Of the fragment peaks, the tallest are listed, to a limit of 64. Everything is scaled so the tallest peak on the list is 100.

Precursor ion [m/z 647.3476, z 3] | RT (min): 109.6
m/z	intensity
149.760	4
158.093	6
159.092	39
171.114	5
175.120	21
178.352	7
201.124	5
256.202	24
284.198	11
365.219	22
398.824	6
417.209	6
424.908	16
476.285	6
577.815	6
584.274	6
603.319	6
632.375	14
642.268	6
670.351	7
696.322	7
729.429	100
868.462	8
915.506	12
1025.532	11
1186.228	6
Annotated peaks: y1 +R at 175.120; y4 +STL at 476.285; y6 +GV at 632.375; y7 +P at 729.429; y7²⁺ at 365.219; y8 +W at 915.506; b1 +[Carbamidomethyl]-L at 171.114; b2 +L at 284.198; b9 at 1025.532; y1-NH3 at 158.093; a2 at 256.202; internal-PTEQQ at 584.274; imm. W at 159.092
ID: [Carbamidomethyl]-LLGTPTEQQWPGVSTLR
Chance of being right: 35%
Measured neutral mass: 1939.021 Da

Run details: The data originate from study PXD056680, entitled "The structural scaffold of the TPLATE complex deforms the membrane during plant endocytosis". The sample was obtained from Arabidopsis thaliana. Proteolysis: trypsin.